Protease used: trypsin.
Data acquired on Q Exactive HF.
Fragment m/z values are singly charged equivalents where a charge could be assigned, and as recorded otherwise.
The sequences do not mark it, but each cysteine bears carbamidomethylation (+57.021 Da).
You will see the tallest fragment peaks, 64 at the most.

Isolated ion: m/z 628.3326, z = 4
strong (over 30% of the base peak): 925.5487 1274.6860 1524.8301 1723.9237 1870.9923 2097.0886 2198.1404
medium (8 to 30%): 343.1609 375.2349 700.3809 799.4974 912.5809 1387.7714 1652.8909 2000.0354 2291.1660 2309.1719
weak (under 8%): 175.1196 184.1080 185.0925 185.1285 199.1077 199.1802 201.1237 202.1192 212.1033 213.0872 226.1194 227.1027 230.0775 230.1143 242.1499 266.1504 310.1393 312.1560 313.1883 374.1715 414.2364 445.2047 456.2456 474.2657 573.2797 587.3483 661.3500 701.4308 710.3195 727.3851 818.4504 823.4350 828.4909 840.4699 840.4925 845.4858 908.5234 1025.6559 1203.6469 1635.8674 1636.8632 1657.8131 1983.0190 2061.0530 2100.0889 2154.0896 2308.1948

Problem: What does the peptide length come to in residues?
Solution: 22 amino acid residues.

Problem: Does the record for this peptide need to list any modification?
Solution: No reportable modification.

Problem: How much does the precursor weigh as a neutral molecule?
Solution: Take the m/z, subtract 1.00728, multiply what remains by 4, and you get 2509.301 Da.

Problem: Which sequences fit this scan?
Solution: ALQTPEFAQHIASYIPRPDLSR
How sure: confident, 99%
Other candidates: none

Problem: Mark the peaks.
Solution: {"2097.0886": "y18", "1870.9923": "y16", "1524.8301": "y13", "1723.9237": "y15", "1274.6860": "y11", "2198.1404": "y19", "1387.7714": "y12", "2000.0354": "y17", "2309.1719": "y20-NH3", "1652.8909": "y14", "375.2349": "y3", "227.1027": "internal PE", "2308.1948": "y20-H2O", "185.1285": "b2", "823.4350": "y7-NH3", "1203.6469": "y10", "185.0925": "internal PD-CO", "374.1715": "internal PEF", "1983.0190": "y17-NH3", "201.1237": "internal LS", "212.1033": "internal QT-H2O", "175.1196": "y1", "230.1143": "internal QT", "199.1077": "internal TP", "313.1883": "b3", "840.4699": "y7", "213.0872": "internal PD", "202.1192": "internal QT-CO", "414.2364": "b4", "242.1499": "internal LQ", "1635.8674": "y14-NH3"}